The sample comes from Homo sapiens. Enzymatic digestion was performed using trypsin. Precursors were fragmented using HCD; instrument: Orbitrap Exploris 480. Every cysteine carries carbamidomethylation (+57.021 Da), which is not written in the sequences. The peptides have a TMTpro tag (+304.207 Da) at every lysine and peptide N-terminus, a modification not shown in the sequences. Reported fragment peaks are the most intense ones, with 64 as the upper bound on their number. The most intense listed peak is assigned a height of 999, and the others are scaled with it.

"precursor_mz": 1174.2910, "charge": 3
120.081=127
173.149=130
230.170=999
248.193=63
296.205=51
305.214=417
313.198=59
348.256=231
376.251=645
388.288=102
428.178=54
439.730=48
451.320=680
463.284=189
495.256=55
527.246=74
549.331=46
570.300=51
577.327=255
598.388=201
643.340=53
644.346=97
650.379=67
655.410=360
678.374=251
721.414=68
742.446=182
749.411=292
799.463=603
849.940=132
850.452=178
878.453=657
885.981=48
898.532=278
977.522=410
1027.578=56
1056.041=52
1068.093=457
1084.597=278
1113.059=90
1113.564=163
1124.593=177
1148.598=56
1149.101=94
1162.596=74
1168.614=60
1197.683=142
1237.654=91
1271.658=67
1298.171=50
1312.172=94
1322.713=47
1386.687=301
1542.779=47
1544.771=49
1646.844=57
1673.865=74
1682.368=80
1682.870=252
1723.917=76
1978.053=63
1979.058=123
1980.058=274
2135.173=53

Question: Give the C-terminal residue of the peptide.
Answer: K, that is, lysine.

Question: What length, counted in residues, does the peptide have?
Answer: Residue count: 28.

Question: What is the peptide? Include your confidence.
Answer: ASNTAEVFFDGVRVPSENVLGEVGSGFK (very strong, 99%)

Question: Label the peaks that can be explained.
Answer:
  451.320 y1
  598.388 y2
  655.410 y3
  742.446 y4
  799.463 y5
  898.532 y6
  1027.578 y7
  1084.597 y8
  1197.683 y9
  1723.917 y14
  2135.173 y18
  1068.093 y18++
  376.251 b1
  463.284 b2
  577.327 b3
  678.374 b4
  749.411 b5
  878.453 b6
  977.522 b7
  1124.593 b8
  1271.658 b9
  1386.687 b10
  1542.779 b12
  849.940 b13++
  1056.041 b17++
  1113.059 b18++
  1162.596 b19++
  1312.172 b22++
  348.256 a1
  549.331 a3
  650.379 a4
  721.414 a5
  1168.614 p-NH3+++
  313.198 int(GVR)
  428.178 int(PSEN)
  527.246 int(PSENV)
  120.081 imm F
  305.214 whole tag
  1113.564 b18++ isotope

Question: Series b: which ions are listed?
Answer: b1, b2, b3, b4, b5, b6, b7, b8, b9, b10, b12, b13, b17, b18, b19 and b22.